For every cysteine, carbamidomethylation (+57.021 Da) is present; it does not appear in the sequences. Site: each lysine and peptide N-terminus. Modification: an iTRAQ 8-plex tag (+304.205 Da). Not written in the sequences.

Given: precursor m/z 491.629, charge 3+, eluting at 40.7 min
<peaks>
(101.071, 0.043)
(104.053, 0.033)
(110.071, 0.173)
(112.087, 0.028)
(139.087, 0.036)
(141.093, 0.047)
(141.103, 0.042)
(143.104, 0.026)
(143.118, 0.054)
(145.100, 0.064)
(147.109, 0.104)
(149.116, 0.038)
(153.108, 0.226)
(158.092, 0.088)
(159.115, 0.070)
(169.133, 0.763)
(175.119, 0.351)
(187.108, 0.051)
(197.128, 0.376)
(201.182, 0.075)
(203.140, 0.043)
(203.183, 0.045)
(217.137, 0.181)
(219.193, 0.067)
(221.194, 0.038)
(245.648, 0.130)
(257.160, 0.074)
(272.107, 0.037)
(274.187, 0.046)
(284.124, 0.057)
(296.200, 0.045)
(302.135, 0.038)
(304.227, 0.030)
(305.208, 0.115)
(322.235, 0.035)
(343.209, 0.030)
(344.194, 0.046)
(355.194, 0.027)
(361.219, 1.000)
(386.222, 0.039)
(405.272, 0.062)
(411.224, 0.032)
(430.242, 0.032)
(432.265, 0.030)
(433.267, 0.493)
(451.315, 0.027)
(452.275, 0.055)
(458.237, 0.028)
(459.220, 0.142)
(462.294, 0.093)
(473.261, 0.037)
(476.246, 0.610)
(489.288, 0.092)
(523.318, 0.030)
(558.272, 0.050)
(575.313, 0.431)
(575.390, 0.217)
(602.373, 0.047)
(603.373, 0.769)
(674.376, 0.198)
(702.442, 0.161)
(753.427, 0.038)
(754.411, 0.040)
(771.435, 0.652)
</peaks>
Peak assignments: 175.119 = y1 | 274.187 = y2 | 361.219 = y3 | 476.246 = y4 | 575.313 = y5 | 674.376 = y6 | 771.435 = y7 | 386.222 = y7 2+ | 433.267 = b1 | 603.373 = b3 | 702.442 = b4 | 158.092 = y1-NH3 | 257.160 = y2-NH3 | 343.209 = y3-H2O | 344.194 = y3-NH3 | 458.237 = y4-H2O | 459.220 = y4-NH3 | 753.427 = y7-H2O | 754.411 = y7-NH3 | 473.261 = b2-NH3 | 405.272 = a1 | 462.294 = a2 | 159.115 = internal SV-CO | 169.133 = internal VP-CO | 187.108 = internal SV | 197.128 = internal VP | 284.124 = internal VN(+0.98)S-H2O | 302.135 = internal VN(+0.98)S | 411.224 = internal PVVN(+0.98) | 101.071 = imm Q | 112.087 = imm R-NH3
Best candidate: QGLVPVVN(+0.98)SVR - 0.99
Theoretical neutral mass: 1471.8665 Da | Intensity explained: 75% | Cleavages seen: 9 of 10 | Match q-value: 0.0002 | Residues whose order the peaks leave open: G2-L3

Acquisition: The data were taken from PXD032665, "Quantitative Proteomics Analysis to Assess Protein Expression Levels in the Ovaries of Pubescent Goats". Derived from Capra hircus. Experimental condition: strain: Anhui white goat; material: ovary; itraq mix: prepubertal and pubertal ovaries. The digestion used trypsin. Data acquired on Q Exactive HF.